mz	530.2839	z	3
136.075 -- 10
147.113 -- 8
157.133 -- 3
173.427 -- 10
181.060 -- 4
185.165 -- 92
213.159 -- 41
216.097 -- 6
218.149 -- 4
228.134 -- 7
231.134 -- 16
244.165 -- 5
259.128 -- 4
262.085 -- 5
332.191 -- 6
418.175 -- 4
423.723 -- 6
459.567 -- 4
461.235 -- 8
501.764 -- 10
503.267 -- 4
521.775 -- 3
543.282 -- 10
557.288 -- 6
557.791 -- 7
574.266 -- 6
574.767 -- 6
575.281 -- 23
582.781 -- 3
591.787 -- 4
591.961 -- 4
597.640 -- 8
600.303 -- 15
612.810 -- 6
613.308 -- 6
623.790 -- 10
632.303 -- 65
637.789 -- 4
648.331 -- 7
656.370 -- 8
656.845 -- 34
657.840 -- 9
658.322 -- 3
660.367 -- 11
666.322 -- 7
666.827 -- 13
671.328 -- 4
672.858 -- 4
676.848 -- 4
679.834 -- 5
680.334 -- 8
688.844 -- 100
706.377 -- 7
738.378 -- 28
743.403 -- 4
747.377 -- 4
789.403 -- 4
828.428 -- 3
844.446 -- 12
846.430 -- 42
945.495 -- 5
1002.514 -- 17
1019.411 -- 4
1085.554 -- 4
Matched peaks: 147.113 [y1] | 185.165 [a2] | 213.159 [b2] | 218.149 [y2] | 228.134 [internal IN] | 262.085 [internal NM[+15.9949]] | 332.191 [y3] | 418.175 [internal NM[+15.9949]GV] | 423.723 [y8²⁺] | 459.567 [y13³⁺] | 461.235 [y4] | 501.764 [y10²⁺] | 543.282 [y11-CH4SO²⁺] | 575.281 [y11²⁺] | 600.303 [y12-CH4SO²⁺] | 623.790 [y12-NH3²⁺] | 632.303 [y12²⁺] | 656.845 [y13-CH4SO²⁺] | 660.367 [y6] | 679.834 [y13-H2O²⁺] | 680.334 [y13-NH3²⁺] | 688.844 [y13²⁺] | 706.377 [y14-CH4SO²⁺] | 738.378 [y14²⁺] | 743.403 [b7] | 789.403 [y7] | 828.428 [y8-H2O] | 846.430 [y8] | 945.495 [y9] | 1002.514 [y10] | 1085.554 [y11-CH4SO]
Peptide: IVINM[+15.9949]GVGEAKENAK
Reliability: firm
Mods: oxidation on M5
Formula: C67H117N19O23S
Calculated monoisotopic mass: 1587.8290 Da
Matched intensity: 74%
Bonds covered: 13 of 14
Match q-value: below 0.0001
Residues whose order the peaks leave open: A10-K11

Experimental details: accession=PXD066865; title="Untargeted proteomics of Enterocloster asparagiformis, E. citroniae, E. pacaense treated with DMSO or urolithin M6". Cleavage enzyme: trypsin. The measurements were made on Orbitrap Fusion.